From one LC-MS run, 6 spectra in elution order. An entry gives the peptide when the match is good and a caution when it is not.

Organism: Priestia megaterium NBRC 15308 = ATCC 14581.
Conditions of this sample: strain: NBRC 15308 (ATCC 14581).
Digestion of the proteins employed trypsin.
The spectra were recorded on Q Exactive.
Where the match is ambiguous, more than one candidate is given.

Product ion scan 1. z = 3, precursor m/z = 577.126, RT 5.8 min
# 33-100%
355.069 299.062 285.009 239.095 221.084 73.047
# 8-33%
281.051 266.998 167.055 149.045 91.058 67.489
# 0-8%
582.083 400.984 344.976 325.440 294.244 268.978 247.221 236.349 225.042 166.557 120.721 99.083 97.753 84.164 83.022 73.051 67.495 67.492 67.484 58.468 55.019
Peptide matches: no reliable match

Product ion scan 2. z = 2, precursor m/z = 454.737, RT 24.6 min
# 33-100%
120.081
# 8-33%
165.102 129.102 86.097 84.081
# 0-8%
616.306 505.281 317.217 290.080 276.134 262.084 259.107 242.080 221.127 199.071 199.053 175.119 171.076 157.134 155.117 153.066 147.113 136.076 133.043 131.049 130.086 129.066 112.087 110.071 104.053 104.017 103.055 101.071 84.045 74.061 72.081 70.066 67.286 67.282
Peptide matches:
1. FQQGMGLK [50%]
Annotated peaks:
ion	m/z
y(1) +K	147.113
y(3) +GL	317.217
y(5) +GM	505.281
b(2) +FQ	276.134
y(1)-H2O	129.102
y(1)-NH3	130.086
y(6)-NH3	616.306
b(2)-NH3	259.107
imm. Q-NH3	84.045
imm. K-NH3	84.081
imm. L/I	86.097
imm. Q	101.071
imm. M	104.053
imm. F	120.081

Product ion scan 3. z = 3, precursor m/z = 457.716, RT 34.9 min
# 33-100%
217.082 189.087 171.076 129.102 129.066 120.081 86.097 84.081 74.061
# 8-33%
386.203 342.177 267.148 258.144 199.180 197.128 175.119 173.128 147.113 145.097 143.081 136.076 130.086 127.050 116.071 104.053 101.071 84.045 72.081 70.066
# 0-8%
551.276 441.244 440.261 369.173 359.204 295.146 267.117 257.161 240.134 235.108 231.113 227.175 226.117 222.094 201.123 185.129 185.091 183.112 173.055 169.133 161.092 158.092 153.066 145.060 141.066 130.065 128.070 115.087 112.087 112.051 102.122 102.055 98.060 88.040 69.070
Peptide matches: unidentified

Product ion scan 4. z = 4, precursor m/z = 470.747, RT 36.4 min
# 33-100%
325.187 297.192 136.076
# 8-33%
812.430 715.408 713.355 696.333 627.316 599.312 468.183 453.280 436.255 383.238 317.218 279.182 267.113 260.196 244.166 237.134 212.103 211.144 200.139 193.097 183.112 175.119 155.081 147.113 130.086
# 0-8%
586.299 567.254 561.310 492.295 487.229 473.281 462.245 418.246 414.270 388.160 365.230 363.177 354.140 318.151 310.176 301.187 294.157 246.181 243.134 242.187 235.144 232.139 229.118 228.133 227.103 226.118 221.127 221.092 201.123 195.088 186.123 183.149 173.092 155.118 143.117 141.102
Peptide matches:
1. NLGHVVVEGYVNSEHVK [90%]
Organism: Priestia megaterium
Annotated peaks:
ion	m/z
y(1) +K	147.113
y(2) +V	246.181
y(3) +H	383.238
y(5) +SE	599.312
y(6) +N	713.355
y(7) +V	812.430
b(2) +NL	228.133
y(1)-NH3	130.086
y(3)-H2O	365.230
y(6)-NH3	696.333
a(2)	200.139
int. GHV	294.157
int. SEH	354.140
int. NSEH	468.183
imm. Y	136.076

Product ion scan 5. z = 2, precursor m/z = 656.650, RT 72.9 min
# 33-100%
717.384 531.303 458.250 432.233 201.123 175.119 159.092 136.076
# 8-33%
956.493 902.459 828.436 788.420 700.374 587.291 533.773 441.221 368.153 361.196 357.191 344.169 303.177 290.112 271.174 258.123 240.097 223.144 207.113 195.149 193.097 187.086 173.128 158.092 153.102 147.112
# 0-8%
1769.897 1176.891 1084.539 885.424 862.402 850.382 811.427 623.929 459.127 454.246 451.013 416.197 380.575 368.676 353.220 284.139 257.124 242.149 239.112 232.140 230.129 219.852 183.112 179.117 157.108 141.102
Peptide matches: unidentified

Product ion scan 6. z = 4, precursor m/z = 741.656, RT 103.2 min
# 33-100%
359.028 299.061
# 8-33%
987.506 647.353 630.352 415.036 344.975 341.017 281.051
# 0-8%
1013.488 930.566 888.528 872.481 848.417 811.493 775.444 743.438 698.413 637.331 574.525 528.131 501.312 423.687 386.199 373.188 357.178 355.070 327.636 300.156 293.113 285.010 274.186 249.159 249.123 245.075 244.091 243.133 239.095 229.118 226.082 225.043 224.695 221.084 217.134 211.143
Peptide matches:
1. LIEDKVIPIVNENDTVAIDEIENIVR [90%]
Organism: Priestia megaterium
Annotated peaks:
ion	m/z
y(2) +VR	274.186
y(4) +NI	501.312
y(5) +E	630.352
y(6) +I	743.438
y(7) +E	872.481
y(8) +D	987.506
b(7)	811.493